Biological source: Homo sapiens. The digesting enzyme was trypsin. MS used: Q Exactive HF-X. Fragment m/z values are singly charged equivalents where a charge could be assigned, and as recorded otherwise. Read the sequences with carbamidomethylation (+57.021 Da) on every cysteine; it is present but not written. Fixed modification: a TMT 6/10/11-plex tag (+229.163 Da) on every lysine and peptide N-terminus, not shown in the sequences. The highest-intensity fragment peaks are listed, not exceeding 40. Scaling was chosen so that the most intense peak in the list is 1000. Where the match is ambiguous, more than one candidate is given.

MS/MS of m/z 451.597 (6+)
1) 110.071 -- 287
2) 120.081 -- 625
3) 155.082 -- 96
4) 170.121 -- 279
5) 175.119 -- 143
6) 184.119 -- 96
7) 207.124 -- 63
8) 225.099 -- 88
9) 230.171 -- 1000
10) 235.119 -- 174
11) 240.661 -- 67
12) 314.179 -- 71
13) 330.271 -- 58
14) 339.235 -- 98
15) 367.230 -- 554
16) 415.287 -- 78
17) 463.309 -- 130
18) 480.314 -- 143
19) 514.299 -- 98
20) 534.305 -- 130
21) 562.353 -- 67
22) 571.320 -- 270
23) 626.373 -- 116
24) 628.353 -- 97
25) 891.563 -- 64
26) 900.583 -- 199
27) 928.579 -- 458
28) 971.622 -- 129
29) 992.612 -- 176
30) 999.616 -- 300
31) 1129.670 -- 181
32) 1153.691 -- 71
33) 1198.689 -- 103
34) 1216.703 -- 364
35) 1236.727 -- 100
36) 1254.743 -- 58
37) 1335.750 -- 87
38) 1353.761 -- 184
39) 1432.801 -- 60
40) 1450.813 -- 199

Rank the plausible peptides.
HFGKAPGTPHSHTKPYVR 99%

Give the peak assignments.
y1	175.119
y4	534.305
y5	891.563
y6	992.612
y7	1129.670
y8	1216.703
y9	1353.761
y10	1450.813
b1	367.230
b1^2	184.119
b2	514.299
b3	571.320
b4	928.579
b5	999.616
b7	1153.691
b8	1254.743
y8-H2O	1198.689
y9-H2O	1335.750
y10-H2O	1432.801
b8-H2O	1236.727
a1	339.235
a4	900.583
a5	971.622
internal PG	155.082
internal PH-CO	207.124
internal HS	225.099
internal PH	235.119
internal GK	415.287
internal FGK	562.353
imm. H	110.071
imm. F	120.081
whole tag	230.171

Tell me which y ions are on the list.
y1, y4, y5, y6, y7, y8, y9 and y10.